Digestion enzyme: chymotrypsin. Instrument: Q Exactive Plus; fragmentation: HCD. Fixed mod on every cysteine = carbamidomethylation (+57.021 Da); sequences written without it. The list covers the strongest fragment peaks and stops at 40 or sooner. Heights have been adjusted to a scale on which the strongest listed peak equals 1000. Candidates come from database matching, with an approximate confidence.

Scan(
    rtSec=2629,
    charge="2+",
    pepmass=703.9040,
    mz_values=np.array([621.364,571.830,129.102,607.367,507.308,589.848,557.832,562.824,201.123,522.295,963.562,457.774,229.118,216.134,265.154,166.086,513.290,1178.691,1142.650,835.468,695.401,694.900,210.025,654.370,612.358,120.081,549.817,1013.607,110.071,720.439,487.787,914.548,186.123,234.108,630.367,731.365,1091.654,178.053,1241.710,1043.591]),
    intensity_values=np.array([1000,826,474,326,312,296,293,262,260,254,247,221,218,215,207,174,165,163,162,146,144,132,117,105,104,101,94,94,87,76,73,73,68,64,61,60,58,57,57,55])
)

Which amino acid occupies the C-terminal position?
Phenylalanine, written F.

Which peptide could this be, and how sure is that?
VESKKDRVTVVF - confident, 99%

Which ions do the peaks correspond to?
166.086 [y1 +F] | 265.154 [y2 +V] | 720.439 [y6] | 835.468 [y7 +D] | 963.562 [y8 +K] | 1091.654 [y9 +K] | 1178.691 [y10 +S] | 589.848 [y10^2] | 654.370 [y11^2 +E] | 229.118 [b2 +VE] | 1043.591 [b9] | 522.295 [b9^2] | 1142.650 [b10 +V] | 571.830 [b10^2] | 1241.710 [b11 +V] | 621.364 [b11^2] | 513.290 [b9-H2O^2] | 562.824 [b10-H2O^2] | 612.358 [b11-H2O^2] | 201.123 [a2] | 694.900 [parent-H2O^2] | 216.134 [internal-SK] | 120.081 [imm. F] | 695.401 [parent-H2O^2 iso1]

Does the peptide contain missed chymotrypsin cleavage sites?
No missed sites.

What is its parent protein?
Actin-related protein 2/3 complex subunit 2 (ARPC2, O15144), residues 154 to 165.